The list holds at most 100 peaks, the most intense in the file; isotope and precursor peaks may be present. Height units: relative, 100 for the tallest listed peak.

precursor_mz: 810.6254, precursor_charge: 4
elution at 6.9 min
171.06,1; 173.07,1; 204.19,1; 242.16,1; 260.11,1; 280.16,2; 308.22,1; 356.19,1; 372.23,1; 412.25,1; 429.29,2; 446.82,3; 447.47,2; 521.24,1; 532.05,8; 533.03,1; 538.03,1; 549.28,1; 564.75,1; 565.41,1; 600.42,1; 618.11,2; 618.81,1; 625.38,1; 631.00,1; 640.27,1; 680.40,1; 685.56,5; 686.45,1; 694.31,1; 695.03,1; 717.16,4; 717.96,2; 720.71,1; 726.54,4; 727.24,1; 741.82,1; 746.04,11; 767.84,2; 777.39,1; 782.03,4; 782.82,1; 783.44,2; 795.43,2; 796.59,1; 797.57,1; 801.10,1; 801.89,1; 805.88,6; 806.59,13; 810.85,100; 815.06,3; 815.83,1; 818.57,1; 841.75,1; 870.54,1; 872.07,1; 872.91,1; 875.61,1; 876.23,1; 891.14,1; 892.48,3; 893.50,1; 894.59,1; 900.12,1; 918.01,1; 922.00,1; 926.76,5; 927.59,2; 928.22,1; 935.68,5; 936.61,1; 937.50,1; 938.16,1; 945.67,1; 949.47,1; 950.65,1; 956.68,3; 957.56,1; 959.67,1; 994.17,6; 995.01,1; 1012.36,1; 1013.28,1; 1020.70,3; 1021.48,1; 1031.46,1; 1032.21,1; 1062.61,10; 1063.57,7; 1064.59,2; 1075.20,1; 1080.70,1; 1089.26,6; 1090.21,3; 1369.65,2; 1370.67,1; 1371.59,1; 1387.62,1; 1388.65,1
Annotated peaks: nothing assigned
Leading candidate: unassigned

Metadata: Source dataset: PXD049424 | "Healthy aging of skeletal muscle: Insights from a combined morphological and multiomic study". The sample was sourced from Homo sapiens. Sample details: material: skeletal muscle biopsy; clinical group: healthy (no neuromuscular disorder); extract: whole tissue protein lysate, tryptic digest. Protease for the digest: trypsin. The instrument in this experiment was Orbitrap Fusion Lumos; ions were fragmented by HCD. Low-resolution MS/MS; allow 0.5 m/z on fragment masses.